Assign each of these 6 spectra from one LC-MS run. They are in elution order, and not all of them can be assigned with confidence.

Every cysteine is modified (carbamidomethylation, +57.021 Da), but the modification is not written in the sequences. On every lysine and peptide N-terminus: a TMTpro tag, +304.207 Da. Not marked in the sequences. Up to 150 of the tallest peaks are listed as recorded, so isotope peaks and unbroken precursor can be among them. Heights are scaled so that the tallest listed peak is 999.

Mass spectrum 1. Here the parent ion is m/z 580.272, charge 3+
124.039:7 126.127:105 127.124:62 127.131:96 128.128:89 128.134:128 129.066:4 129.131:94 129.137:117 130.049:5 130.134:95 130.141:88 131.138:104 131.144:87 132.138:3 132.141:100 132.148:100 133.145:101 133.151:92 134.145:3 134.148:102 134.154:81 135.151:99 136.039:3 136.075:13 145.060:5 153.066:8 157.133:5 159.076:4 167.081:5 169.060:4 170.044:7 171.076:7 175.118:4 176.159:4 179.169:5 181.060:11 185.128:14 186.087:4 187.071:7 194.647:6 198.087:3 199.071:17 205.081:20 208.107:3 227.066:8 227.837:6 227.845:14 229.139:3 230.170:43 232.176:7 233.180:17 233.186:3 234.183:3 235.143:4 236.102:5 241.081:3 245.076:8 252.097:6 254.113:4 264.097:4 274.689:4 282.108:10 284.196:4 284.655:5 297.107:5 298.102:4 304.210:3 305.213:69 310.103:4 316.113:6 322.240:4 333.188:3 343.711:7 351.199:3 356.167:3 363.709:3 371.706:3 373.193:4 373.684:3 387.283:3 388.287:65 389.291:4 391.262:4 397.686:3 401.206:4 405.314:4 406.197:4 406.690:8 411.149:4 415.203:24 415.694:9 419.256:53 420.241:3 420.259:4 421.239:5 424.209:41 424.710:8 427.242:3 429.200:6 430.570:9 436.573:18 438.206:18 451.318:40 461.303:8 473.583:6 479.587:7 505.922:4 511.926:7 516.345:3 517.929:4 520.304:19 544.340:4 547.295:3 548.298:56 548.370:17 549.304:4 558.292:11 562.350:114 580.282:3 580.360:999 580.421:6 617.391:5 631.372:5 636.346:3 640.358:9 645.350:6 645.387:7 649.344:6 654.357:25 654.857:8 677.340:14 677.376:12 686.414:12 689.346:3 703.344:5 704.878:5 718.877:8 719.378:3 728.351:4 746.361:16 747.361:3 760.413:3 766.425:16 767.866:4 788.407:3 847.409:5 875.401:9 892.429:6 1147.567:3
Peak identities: 205.081 -> y2, 766.425 -> y4, 419.256 -> b1, 548.298 -> b2, 677.340 -> b3, 703.344 -> b6++, 767.866 -> b7++, 187.071 -> y2-H2O, 316.113 -> y3-H2O, 746.361 -> b4-H3PO4, 875.401 -> b5-H3PO4, 654.357 -> b6-H3PO4++, 718.877 -> b7-H3PO4++, 391.262 -> a1, 520.304 -> a2, 649.344 -> a3, 677.376 -> int. KED, 305.213 -> tag ion, 126.127 -> reporter, 127.124 -> reporter, 127.131 -> reporter, 128.128 -> reporter, 128.134 -> reporter, 129.131 -> reporter, 129.137 -> reporter, 130.134 -> reporter, 130.141 -> reporter, 131.138 -> reporter, 131.144 -> reporter, 132.138 -> reporter, 132.141 -> reporter, 132.148 -> reporter, 133.145 -> reporter, 133.151 -> reporter, 134.145 -> reporter, 134.148 -> reporter, 134.154 -> reporter, 135.151 -> reporter, 420.259 -> b1 13C, 549.304 -> b2 13C, 654.857 -> b6-H3PO4++ 13C, 719.378 -> b7-H3PO4++ 13C, 747.361 -> b4-H3PO4 13C
Top hit: NEES[Phospho]EKEDA
P(correct): 99%
Close rivals: none
Organism: Homo sapiens

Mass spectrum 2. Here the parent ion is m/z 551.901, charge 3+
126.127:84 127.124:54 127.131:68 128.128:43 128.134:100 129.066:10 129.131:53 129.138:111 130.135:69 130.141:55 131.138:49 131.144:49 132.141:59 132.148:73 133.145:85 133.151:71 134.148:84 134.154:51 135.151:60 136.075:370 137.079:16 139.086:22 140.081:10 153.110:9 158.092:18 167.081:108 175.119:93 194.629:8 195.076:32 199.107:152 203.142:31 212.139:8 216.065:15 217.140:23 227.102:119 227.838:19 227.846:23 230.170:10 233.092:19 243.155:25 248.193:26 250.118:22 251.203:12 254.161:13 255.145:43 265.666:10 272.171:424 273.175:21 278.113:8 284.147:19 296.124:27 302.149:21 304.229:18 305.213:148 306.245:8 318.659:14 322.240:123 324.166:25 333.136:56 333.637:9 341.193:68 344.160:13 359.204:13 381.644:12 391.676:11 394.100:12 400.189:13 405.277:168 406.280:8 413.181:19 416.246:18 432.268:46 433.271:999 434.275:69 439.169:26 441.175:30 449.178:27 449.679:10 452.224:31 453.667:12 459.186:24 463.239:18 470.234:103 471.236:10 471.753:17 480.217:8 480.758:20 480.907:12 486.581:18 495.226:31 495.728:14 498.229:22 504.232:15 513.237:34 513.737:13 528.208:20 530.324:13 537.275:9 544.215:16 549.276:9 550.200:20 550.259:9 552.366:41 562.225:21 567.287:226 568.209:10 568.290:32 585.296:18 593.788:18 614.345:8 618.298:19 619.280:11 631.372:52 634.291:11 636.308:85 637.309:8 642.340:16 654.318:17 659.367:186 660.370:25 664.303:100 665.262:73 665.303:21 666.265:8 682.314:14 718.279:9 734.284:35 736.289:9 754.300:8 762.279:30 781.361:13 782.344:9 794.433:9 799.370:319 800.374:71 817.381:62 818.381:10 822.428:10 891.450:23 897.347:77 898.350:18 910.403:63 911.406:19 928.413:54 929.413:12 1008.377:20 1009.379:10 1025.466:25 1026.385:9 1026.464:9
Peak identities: 175.119 -> y1, 272.171 -> y2, 439.169 -> y3, 568.209 -> y4, 665.262 -> y5, 333.136 -> y5++, 433.271 -> b1, 530.324 -> b2, 659.367 -> b3, 822.428 -> b4, 158.092 -> y1-NH3, 254.161 -> y2-H2O, 255.145 -> y2-NH3, 341.193 -> y3-H3PO4, 470.234 -> y4-H3PO4, 550.200 -> y4-H2O, 567.287 -> y5-H3PO4, 284.147 -> y5-H3PO4++, 734.284 -> y6-H3PO4, 897.347 -> y7-H3PO4, 449.178 -> y7-H3PO4++, 1026.385 -> y8-H3PO4, 562.225 -> y9-H3PO4++, 642.340 -> b3-NH3, 891.450 -> b5-H3PO4, 405.277 -> a1, 631.372 -> a3, 794.433 -> a4, 199.107 -> int. PE-CO, 227.102 -> int. PE, 394.100 -> int. S[Phospho]PE, 136.075 -> Y immonium, 305.213 -> tag ion, 126.127 -> reporter, 127.124 -> reporter, 127.131 -> reporter, 128.128 -> reporter, 128.134 -> reporter, 129.131 -> reporter, 129.138 -> reporter, 130.135 -> reporter, 130.141 -> reporter, 131.138 -> reporter, 131.144 -> reporter, 132.141 -> reporter, 132.148 -> reporter, 133.145 -> reporter, 133.151 -> reporter, 134.148 -> reporter, 134.154 -> reporter, 135.151 -> reporter, 137.079 -> Y immonium 13C, 273.175 -> y2 13C, 333.637 -> y5++ 13C, 406.280 -> a1 13C, 434.275 -> b1 13C, 449.679 -> y7-H3PO4++ 13C, 471.236 -> y4-H3PO4 13C, 568.290 -> y5-H3PO4 13C, 660.370 -> b3 13C, 666.265 -> y5 13C, 898.350 -> y7-H3PO4 13C
Top hit: QPEYS[Phospho]PES[Phospho]PR
P(correct): 98%
Close rivals: none
Organism: Homo sapiens

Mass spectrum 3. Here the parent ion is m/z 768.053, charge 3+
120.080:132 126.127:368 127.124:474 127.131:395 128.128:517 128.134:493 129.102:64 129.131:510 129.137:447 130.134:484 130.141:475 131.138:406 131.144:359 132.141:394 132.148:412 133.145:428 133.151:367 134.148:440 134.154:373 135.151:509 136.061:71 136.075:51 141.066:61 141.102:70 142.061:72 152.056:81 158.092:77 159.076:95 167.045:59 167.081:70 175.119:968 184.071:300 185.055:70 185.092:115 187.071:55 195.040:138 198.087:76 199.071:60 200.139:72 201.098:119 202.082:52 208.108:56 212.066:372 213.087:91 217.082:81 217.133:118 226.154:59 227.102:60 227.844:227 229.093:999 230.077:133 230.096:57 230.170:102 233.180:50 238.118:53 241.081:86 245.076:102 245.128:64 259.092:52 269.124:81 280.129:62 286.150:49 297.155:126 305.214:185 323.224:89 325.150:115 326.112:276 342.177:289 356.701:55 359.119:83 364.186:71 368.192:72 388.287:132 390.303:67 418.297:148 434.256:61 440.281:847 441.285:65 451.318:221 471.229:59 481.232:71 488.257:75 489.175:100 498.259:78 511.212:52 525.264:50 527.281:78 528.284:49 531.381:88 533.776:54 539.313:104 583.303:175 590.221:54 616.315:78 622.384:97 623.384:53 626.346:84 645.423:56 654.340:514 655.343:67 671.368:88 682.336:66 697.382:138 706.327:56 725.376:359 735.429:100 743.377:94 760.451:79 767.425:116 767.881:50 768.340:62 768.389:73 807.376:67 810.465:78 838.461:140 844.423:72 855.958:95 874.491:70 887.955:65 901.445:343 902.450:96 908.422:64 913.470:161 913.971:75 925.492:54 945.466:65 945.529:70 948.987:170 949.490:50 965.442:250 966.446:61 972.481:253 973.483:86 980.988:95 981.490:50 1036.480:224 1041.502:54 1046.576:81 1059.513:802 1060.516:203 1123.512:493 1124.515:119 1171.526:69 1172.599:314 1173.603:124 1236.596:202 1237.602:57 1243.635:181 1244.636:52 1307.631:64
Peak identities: 175.119 -> y1, 488.257 -> y4, 706.327 -> y6, 807.376 -> y7, 908.422 -> y8, 965.442 -> y9, 1036.480 -> y10, 1123.512 -> y11, 1236.596 -> y12, 1307.631 -> y13, 158.092 -> y1-NH3, 286.150 -> y2-NH3, 471.229 -> y4-NH3, 743.377 -> y7-CH4SO, 844.423 -> y8-CH4SO, 901.445 -> y9-CH4SO, 972.481 -> y10-CH4SO, 1059.513 -> y11-CH4SO, 1172.599 -> y12-CH4SO, 1243.635 -> y13-CH4SO, 136.075 -> Y immonium, 305.214 -> tag ion, 126.127 -> reporter, 127.124 -> reporter, 127.131 -> reporter, 128.128 -> reporter, 128.134 -> reporter, 129.131 -> reporter, 129.137 -> reporter, 130.134 -> reporter, 130.141 -> reporter, 131.138 -> reporter, 131.144 -> reporter, 132.141 -> reporter, 132.148 -> reporter, 133.145 -> reporter, 133.151 -> reporter, 134.148 -> reporter, 134.154 -> reporter, 135.151 -> reporter, 902.450 -> y9-CH4SO 13C, 966.446 -> y9 13C, 973.483 -> y10-CH4SO 13C, 1060.516 -> y11-CH4SO 13C, 1124.515 -> y11 13C, 1173.603 -> y12-CH4SO 13C, 1237.602 -> y12 13C, 1244.636 -> y13-CH4SO 13C
Top hit: NNIADYALSAGTTAM[Oxidation]NAQR
P(correct): 99%
Close rivals: none
Organism: Homo sapiens

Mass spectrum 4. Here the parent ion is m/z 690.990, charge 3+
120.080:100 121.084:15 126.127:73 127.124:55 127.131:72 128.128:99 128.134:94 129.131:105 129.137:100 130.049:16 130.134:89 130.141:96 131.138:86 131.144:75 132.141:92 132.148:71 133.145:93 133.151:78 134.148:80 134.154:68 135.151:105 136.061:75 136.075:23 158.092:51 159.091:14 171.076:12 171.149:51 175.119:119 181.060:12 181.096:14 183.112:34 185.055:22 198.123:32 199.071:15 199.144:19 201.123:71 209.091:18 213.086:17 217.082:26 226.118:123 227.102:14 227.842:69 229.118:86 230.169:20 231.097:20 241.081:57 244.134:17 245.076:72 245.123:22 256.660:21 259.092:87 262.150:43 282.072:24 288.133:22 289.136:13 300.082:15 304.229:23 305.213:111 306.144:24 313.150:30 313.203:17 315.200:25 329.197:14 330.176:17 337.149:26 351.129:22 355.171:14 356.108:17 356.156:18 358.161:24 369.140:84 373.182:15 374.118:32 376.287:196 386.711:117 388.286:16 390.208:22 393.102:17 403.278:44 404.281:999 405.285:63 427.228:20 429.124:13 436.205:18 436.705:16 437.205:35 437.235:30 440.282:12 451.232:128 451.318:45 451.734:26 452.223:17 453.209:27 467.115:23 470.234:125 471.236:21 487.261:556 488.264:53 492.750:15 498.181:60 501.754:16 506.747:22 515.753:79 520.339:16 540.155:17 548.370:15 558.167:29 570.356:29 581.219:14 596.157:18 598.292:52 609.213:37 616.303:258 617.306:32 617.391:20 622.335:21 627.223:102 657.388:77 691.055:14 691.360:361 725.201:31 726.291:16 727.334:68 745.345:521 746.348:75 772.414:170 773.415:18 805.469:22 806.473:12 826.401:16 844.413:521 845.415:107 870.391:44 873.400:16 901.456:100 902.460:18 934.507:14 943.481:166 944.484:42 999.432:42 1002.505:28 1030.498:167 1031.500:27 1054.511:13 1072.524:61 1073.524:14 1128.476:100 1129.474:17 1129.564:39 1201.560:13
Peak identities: 175.119 -> y1, 262.150 -> y2, 390.208 -> y3, 487.261 -> y4, 244.134 -> y4++, 616.303 -> y5, 745.345 -> y6, 844.413 -> y7, 943.481 -> y8, 1072.524 -> y9, 1201.560 -> y10, 404.281 -> b1, 870.391 -> b5, 999.432 -> b6, 1128.476 -> b7, 158.092 -> y1-NH3, 245.123 -> y2-NH3, 470.234 -> y4-NH3, 598.292 -> y5-H2O, 727.334 -> y6-H2O, 826.401 -> y7-H2O, 1054.511 -> y9-H2O, 570.356 -> b3-H3PO4, 657.388 -> b4-H3PO4, 772.414 -> b5-H3PO4, 901.456 -> b6-H3PO4, 1030.498 -> b7-H3PO4, 1129.564 -> b8-H3PO4, 376.287 -> a1, 171.149 -> int. VV-CO, 198.123 -> int. PQ-CO, 199.144 -> int. VV, 201.123 -> int. EV-CO, 209.091 -> int. EP-H2O, 217.082 -> int. DE-CO, 226.118 -> int. PQ, 227.102 -> int. EP, 229.118 -> int. EV, 231.097 -> int. EE-CO, 241.081 -> int. EE-H2O, 245.076 -> int. DE, 259.092 -> int. EE, 313.150 -> int. PQS, 356.108 -> int. DEE-H2O, 358.161 -> int. EEV, 374.118 -> int. DEE, 467.115 -> int. PS[Phospho]SD, 596.157 -> int. PS[Phospho]SDE, 725.201 -> int. PS[Phospho]SDEE, 305.213 -> tag ion, 126.127 -> reporter, 127.124 -> reporter, 127.131 -> reporter, 128.128 -> reporter, 128.134 -> reporter, 129.131 -> reporter, 129.137 -> reporter, 130.134 -> reporter, 130.141 -> reporter, 131.138 -> reporter, 131.144 -> reporter, 132.141 -> reporter, 132.148 -> reporter, 133.145 -> reporter, 133.151 -> reporter, 134.148 -> reporter, 134.154 -> reporter, 135.151 -> reporter, 405.285 -> b1 13C, 471.236 -> y4-NH3 13C, 488.264 -> y4 13C, 617.306 -> y5 13C, 746.348 -> y6 13C, 773.415 -> b5-H3PO4 13C, 845.415 -> y7 13C, 902.460 -> b6-H3PO4 13C, 944.484 -> y8 13C, 1031.500 -> b7-H3PO4 13C, 1073.524 -> y9 13C, 1129.474 -> b7 13C
Top hit: VPS[Phospho]SDEEVVEEPQSR
P(correct): 65%
Close rivals: VPSS[Phospho]DEEVVEEPQSR, 35%
These differ only in where the modification sits.
Organism: Homo sapiens

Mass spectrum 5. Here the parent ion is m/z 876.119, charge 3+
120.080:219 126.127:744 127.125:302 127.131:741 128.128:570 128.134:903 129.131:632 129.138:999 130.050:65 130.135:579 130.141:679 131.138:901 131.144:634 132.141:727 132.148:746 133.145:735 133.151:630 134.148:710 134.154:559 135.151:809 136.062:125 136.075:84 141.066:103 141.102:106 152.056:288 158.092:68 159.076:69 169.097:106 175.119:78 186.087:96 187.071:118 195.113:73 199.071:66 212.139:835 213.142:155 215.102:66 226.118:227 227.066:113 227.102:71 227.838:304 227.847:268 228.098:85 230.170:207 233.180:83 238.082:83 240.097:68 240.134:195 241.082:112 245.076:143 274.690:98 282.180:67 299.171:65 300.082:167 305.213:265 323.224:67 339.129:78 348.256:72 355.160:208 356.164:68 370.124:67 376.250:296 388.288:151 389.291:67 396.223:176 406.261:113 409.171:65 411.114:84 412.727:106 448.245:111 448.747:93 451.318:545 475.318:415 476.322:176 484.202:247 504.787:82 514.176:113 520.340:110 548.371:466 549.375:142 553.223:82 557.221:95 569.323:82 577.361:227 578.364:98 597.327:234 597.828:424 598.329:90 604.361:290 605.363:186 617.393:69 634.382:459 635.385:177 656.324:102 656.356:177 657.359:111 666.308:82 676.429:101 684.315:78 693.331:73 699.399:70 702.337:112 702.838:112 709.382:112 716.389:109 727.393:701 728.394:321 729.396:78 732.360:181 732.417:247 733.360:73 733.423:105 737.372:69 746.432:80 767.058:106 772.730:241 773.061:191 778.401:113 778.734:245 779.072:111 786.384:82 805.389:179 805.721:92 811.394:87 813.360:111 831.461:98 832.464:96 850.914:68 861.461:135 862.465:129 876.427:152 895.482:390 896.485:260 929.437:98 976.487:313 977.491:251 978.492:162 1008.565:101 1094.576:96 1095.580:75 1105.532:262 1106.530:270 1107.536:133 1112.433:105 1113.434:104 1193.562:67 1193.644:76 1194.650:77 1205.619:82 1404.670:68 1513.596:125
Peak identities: 451.318 -> y1, 548.371 -> y2, 274.690 -> y2++, 406.261 -> b1, 569.323 -> b2, 656.356 -> b3, 727.393 -> b4, 895.482 -> b6, 1008.565 -> b7, 1193.644 -> b9, 617.393 -> y3-H3PO4, 746.432 -> y4-H3PO4, 1094.576 -> y8-H3PO4, 709.382 -> b4-H2O, 699.399 -> a4, 240.134 -> int. APA, 282.180 -> int. PAI, 299.171 -> int. AIN, 396.223 -> int. PAIN, 120.080 -> F immonium, 136.075 -> Y immonium, 305.213 -> tag ion, 126.127 -> reporter, 127.125 -> reporter, 127.131 -> reporter, 128.128 -> reporter, 128.134 -> reporter, 129.131 -> reporter, 129.138 -> reporter, 130.135 -> reporter, 130.141 -> reporter, 131.138 -> reporter, 131.144 -> reporter, 132.141 -> reporter, 132.148 -> reporter, 133.145 -> reporter, 133.151 -> reporter, 134.148 -> reporter, 134.154 -> reporter, 135.151 -> reporter, 549.375 -> y2 13C, 657.359 -> b3 13C, 728.394 -> b4 13C, 729.396 -> b4 13C2, 896.485 -> b6 13C, 1095.580 -> y8-H3PO4 13C, 1194.650 -> b9 13C
Top hit: TYSAPAINAIQGGSFES[Phospho]PK
P(correct): 95%
Close rivals: TYSAPAINAIQGGS[Phospho]FESPK, 5%
These differ only in where the modification sits.
Organism: Homo sapiens

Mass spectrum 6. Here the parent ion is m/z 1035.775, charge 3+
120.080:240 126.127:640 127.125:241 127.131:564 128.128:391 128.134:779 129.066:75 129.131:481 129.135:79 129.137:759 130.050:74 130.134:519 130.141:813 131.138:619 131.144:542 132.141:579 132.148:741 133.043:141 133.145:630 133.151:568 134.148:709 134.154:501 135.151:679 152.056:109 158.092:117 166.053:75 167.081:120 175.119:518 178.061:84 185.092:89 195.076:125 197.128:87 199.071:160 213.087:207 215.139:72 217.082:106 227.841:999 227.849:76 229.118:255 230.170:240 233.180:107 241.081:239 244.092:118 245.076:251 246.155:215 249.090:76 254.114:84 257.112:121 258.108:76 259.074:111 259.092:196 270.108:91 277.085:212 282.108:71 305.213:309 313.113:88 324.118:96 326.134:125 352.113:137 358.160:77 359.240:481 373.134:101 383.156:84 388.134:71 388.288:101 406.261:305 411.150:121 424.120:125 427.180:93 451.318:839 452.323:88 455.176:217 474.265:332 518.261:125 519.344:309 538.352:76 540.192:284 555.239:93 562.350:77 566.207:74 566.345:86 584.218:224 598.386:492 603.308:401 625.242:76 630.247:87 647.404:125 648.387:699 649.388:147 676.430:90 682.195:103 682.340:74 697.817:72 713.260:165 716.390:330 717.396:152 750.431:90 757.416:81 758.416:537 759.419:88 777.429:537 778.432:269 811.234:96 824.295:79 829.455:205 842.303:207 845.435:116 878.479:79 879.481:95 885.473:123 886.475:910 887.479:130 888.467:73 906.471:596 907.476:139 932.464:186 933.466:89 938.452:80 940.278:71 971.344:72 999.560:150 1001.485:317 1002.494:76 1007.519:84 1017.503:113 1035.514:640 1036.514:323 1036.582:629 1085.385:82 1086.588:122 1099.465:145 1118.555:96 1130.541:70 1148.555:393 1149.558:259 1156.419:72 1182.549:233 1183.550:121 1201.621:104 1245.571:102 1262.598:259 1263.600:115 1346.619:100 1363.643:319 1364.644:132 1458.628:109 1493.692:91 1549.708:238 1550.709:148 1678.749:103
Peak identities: 175.119 -> y1, 246.155 -> y2, 359.240 -> y3, 474.265 -> y4, 603.308 -> y5, 716.390 -> y6, 845.435 -> y7, 932.464 -> y8, 1099.465 -> y9, 406.261 -> b1, 519.344 -> b2, 648.387 -> b3, 777.429 -> b4, 906.471 -> b5, 1182.549 -> b7, 1458.628 -> b9, 158.092 -> y1-NH3, 1001.485 -> y9-H3PO4, 1148.555 -> y10-H3PO4, 1262.598 -> y11-H3PO4, 1363.643 -> y12-H3PO4, 1549.708 -> y14-H3PO4, 1678.749 -> y15-H3PO4, 888.467 -> b5-H2O, 1017.503 -> b6-H2O, 1118.555 -> b7-CH4SO, 878.479 -> a5, 358.160 -> int. IED, 388.134 -> int. EEE, 424.120 -> int. EM[Oxidation]M[Oxidation], 120.080 -> F immonium, 305.213 -> tag ion, 126.127 -> reporter, 127.125 -> reporter, 127.131 -> reporter, 128.128 -> reporter, 128.134 -> reporter, 129.131 -> reporter, 129.135 -> reporter, 129.137 -> reporter, 130.134 -> reporter, 130.141 -> reporter, 131.138 -> reporter, 131.144 -> reporter, 132.141 -> reporter, 132.148 -> reporter, 133.145 -> reporter, 133.151 -> reporter, 134.148 -> reporter, 134.154 -> reporter, 135.151 -> reporter, 649.388 -> b3 13C, 717.396 -> y6 13C, 778.432 -> b4 13C, 907.476 -> b5 13C, 933.466 -> y8 13C, 1002.494 -> y9-H3PO4 13C, 1149.558 -> y10-H3PO4 13C, 1183.550 -> b7 13C, 1263.600 -> y11-H3PO4 13C, 1364.644 -> y12-H3PO4 13C, 1550.709 -> y14-H3PO4 13C
Top hit: TLEEEEM[Oxidation]M[Oxidation]EGETNFS[Phospho]SEIEDLAR
P(correct): 95%
Close rivals: none
Organism: Homo sapiens

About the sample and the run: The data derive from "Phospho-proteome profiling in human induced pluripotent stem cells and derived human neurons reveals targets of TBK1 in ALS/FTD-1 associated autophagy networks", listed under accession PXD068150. Taxon: Homo sapiens. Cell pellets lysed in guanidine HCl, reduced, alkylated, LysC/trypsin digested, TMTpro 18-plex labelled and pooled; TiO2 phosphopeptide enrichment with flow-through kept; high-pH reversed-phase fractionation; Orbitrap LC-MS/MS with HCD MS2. Recorded for this sample: method: TMTpro 18-plex, Orbitrap HCD MS2. Proteolysis: trypsin. Dissociation method: HCD.